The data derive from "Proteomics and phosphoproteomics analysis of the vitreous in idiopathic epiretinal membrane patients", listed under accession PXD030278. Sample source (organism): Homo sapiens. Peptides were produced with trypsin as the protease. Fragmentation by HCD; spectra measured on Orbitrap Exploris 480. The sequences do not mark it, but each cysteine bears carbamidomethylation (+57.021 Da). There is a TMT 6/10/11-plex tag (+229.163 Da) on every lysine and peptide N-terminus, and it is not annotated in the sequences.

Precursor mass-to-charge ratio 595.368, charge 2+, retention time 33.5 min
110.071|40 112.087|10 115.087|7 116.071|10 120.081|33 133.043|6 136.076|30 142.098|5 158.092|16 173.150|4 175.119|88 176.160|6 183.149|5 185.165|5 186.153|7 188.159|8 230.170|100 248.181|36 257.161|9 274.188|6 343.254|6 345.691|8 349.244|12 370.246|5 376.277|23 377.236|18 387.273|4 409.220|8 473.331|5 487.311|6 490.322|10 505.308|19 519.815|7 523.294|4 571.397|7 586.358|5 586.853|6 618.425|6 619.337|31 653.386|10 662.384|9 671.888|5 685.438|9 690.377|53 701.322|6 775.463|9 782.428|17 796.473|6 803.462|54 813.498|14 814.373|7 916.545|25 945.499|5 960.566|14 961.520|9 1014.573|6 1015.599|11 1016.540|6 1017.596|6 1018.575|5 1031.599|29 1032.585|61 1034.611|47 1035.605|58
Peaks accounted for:
ion	m/z
y1	175.12
y2	274.19
y3	387.27
y5	571.40
y6	685.44
y7	813.50
b1	377.24
b3	619.34
b4	690.38
b5	803.46
b6	916.55
b7	1015.60
y1-NH3	158.09
y2-NH3	257.16
y3-NH3	370.25
y7-NH3	796.47
a1	349.24
a4	662.38
a5	775.46
precursor-H2O++	586.36
precursor-NH3++	586.85
immonium R-NH3	112.09
immonium F	120.08
tag ion	230.17
Proposed peptide: FQNALLVR
Certainty: 0.50
Not ruled out: FQNALIVR (confidence 0.50)
Leucine and isoleucine cannot be told apart here.